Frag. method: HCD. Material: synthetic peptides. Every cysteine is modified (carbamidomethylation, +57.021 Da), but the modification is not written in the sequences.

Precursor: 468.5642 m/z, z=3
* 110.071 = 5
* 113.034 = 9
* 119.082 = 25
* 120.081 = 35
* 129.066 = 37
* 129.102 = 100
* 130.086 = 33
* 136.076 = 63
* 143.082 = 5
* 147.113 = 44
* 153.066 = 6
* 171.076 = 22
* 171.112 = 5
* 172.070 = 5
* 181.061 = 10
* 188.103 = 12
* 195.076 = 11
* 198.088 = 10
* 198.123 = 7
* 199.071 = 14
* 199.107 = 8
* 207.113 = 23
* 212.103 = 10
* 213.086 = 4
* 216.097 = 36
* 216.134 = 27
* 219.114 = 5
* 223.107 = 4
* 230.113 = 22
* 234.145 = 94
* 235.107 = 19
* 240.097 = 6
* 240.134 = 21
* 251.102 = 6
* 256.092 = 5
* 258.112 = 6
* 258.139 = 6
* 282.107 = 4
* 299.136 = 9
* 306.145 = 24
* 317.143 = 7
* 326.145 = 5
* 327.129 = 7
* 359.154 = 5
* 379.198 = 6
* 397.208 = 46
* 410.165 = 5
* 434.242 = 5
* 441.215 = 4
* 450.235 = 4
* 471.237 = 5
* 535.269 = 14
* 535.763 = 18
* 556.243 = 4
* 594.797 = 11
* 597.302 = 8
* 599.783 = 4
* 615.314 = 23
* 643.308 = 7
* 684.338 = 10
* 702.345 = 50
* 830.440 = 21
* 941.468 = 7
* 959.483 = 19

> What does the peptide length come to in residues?
Its length is 12 residues.

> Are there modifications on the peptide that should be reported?
No, there is none to report.

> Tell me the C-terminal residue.
Lysine (K)

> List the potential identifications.
  TNTQEKSFAYSK: secure

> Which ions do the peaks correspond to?
120.08 [F immonium], 129.10 [y1-H2O], 130.09 [y1-NH3], 136.08 [Y immonium], 147.11 [y1], 188.10 [a2], 198.09 [b2-H2O], 199.07 [b2-NH3], 199.11 [y3 2+], 207.11 [int SF-CO], 212.10 [int TQ-H2O], 216.10 [b2], 216.13 [y2-H2O], 219.11 [int FA], 223.11 [int YS-CO], 230.11 [int TQ], 234.15 [y2], 235.11 [int SF], 251.10 [int YS], 299.14 [b3-H2O], 306.15 [int SFA], 317.14 [b3], 359.15 [int TQE], 379.20 [y3-H2O], 397.21 [y3], 434.24 [int KSFA], 450.24 [y4-H2O], 471.24 [y8-H2O 2+], 535.27 [y9-H2O 2+], 535.76 [y9-NH3 2+], 594.80 [y10 2+], 597.30 [y5-H2O], 615.31 [y5], 643.31 [y11-NH3 2+], 702.35 [b6], 830.44 [y7], 941.47 [y8-H2O], 959.48 [y8]

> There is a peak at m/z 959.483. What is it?
Peak m/z 959.483 -> y8: the last 8 residues (EKSFAYSK), charge 1+.